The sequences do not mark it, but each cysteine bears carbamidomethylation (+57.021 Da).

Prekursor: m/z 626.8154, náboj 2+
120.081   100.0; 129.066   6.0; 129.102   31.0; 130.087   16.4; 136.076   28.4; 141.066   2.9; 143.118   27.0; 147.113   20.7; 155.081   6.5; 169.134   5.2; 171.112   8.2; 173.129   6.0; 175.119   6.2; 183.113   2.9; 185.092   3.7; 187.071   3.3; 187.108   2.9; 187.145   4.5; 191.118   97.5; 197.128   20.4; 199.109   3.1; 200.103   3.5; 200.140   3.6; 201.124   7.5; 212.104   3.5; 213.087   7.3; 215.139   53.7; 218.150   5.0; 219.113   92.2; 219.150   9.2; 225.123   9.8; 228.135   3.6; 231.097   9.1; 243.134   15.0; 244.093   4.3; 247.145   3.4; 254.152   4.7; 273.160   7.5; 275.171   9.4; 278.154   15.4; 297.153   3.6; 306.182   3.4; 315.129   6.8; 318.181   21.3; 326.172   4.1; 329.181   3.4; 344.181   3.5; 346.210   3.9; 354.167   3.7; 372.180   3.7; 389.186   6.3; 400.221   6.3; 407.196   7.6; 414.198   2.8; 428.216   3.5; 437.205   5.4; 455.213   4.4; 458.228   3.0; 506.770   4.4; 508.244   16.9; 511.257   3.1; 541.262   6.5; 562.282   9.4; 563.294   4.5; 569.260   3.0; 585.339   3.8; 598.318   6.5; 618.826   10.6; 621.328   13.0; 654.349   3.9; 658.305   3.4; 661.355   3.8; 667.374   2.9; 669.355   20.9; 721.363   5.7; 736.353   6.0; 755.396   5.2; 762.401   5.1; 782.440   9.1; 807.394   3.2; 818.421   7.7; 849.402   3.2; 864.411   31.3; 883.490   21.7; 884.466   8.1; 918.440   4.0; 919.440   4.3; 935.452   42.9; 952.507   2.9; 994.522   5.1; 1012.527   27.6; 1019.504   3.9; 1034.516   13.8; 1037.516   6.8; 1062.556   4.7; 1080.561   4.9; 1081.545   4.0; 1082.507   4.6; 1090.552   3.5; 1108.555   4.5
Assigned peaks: 147.11 = y1 +K | 437.21 = y3 +E(me)M(ox) | 508.24 = y4 +A | 621.33 = y5 +I | 736.35 = y6 +D | 807.39 = y7 +A | 864.41 = y8 +G | 935.45 = y9 +A | 1034.52 = y10 +V | 219.11 = b2 +AF | 318.18 = b3 +V | 129.10 = y1-H2O | 130.09 = y1-NH3 | 191.12 = a2 | 129.07 = int AG | 143.12 = int VA-CO | 171.11 = int VA | 187.07 = int AD | 200.10 = int AGA | 219.15 = int FV-CO | 228.14 = int VAG | 244.09 = int GAD | 247.15 = int FV | 315.13 = int AGAD | 120.08 = imm. F
Putative peptide: AFVAGADIAE(me)M(ox)K (90%)
PTMs: methylation on E10 and oxidation on M11
Formula: C55H89N13O18S
Error: -0.5 ppm
Share of listed intensity explained: 52%
Observed mass: 1251.616 Da
Order not shown by the fragments: A1-F2, E10-M11

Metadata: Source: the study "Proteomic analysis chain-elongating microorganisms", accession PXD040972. Experimental condition: organism: Clostridium kluyveri-dominated enrichment culture; material: cell pellet; medium: mineral medium. The protease here was trypsin. Precursors were fragmented using HCD; instrument: Q Exactive.